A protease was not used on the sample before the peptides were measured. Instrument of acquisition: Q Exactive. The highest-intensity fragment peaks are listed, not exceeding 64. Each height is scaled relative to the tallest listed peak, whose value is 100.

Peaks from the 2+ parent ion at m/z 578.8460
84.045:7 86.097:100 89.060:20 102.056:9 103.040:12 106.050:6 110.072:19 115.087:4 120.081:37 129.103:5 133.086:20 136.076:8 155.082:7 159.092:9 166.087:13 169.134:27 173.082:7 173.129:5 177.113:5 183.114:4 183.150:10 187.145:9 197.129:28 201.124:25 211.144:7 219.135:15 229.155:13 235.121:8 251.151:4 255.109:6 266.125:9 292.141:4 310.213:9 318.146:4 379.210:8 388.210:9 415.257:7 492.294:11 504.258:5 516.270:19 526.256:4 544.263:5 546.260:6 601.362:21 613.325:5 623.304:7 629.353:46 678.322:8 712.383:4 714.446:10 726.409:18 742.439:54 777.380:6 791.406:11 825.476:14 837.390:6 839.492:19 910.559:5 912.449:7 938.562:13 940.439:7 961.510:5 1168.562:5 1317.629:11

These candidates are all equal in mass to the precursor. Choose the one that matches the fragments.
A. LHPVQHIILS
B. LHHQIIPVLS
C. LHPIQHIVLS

B: LHHQIIPVLS. Matched b and y ions by option: 6 for A, 10 for B and 6 for C.

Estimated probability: 99%
Assignments: [(106.050, "y1"), (219.135, "y2"), (415.257, "y4"), (251.151, "b2"), (388.210, "b3"), (516.270, "b4"), (629.353, "b5"), (742.439, "b6"), (839.492, "b7"), (938.562, "b8"), (201.124, "y2-H2O"), (601.362, "a5"), (714.446, "a6"), (169.134, "internal PV-CO"), (183.150, "internal IP-CO"), (197.129, "internal PV"), (211.144, "internal IP"), (266.125, "internal HQ"), (310.213, "internal IPV"), (379.210, "internal HQI"), (492.294, "internal HQII"), (84.045, "imm(Q-NH3)"), (86.097, "imm(L/I)"), (110.072, "imm(H)")]